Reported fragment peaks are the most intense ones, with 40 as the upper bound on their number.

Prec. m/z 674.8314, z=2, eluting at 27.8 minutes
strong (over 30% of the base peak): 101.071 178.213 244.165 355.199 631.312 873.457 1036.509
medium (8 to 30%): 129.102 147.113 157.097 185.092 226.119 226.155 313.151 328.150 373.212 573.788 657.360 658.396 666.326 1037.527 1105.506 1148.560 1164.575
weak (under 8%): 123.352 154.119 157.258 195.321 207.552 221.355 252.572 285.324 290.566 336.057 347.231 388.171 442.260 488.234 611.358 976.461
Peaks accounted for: 147.113 y1 +K, 244.165 y2 +P, 373.212 y3 +E, 873.457 y7, 1036.509 y8 +Y, 1164.575 y9 +Q, 631.312 y10++ +P, 185.092 b2 +SP, 313.151 b3 +Q, 976.461 b8, 1105.506 b9 +E, 129.102 y1-H2O, 226.155 y2-H2O, 355.199 y3-H2O, 573.788 y9-H2O++, 157.097 a2, 666.326 p-NH3++, 226.119 internal PQ, 101.071 Imm-Q
Possible peptides: {"SPQYC(cam)QVIEPK": "99%"}
Modified residues: carbamidomethylation on C5 | Formula: C59H93N15O19S | Monoisotopic mass: 1347.6493 Da | Explained intensity: 72% | Cleavages seen: 7 of 10 | Residues whose order the peaks leave open: C5-I8

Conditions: The sample: run type: standard; material: synthetic tryptic peptide pool. Spectra were recorded on Orbitrap Fusion ETD using HCD fragmentation. The sample consists of synthetic peptides.